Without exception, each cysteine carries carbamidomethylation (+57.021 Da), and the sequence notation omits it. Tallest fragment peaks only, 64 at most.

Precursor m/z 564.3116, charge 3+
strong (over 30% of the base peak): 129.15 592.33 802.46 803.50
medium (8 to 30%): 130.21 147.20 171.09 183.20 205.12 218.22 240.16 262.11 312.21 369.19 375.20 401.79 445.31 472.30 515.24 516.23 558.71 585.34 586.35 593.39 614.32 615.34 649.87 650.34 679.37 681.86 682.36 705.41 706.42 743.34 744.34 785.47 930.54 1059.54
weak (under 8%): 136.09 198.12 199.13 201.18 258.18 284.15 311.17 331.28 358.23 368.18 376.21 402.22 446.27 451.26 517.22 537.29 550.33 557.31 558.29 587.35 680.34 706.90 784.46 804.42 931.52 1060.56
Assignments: 147.20 [y1+ +K] | 218.22 [y2+ +A] | 331.28 [y3+ +L] | 445.31 [y4+ +N] | 592.33 [y5+ +F] | 705.41 [y6+ +I] | 802.46 [y7+ +P] | 401.79 [y7++] | 930.54 [y8+ +K] | 1059.54 [y9+ +E] | 682.36 [y12++ +GM[+15.9949]V] | 550.33 [b10++] | 129.15 [y1-H2O+] | 201.18 [y2-NH3+] | 785.47 [y7-NH3+] | 198.12 [b2-H2O+] | 312.21 [b3-NH3+] | 368.18 [b4-H2O+] | 369.19 [b4-NH3+] | 515.24 [b5-H2O+] | 516.23 [b5-NH3+] | 614.32 [b6-H2O+] | 743.34 [b7-H2O+] | 358.23 [a4+] | 517.22 [b5-NH3+ M+1] | 593.39 [y5+ M+1] | 803.50 [y7+ M+1] | 931.52 [y8+ M+1] | 1060.56 [y9+ M+1]
Proposed sequence: QSLGM[+15.9949]VEKPIFNLAK, very high
Calculated mass: 1689.9124 Da | Intensity explained: 59% | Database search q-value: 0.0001 | Precursor neutral mass: 1689.913 Da | Residues the ladder does not order: Q1-L3, G4-V6

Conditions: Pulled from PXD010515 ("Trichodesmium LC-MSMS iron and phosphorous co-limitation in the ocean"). Material from Trichodesmium erythraeum IMS101 was analysed. Conditions of this sample: strain: IMS101. Protease: trypsin. Which instrument? Orbitrap Fusion. Fragment tolerance: 0.5 m/z.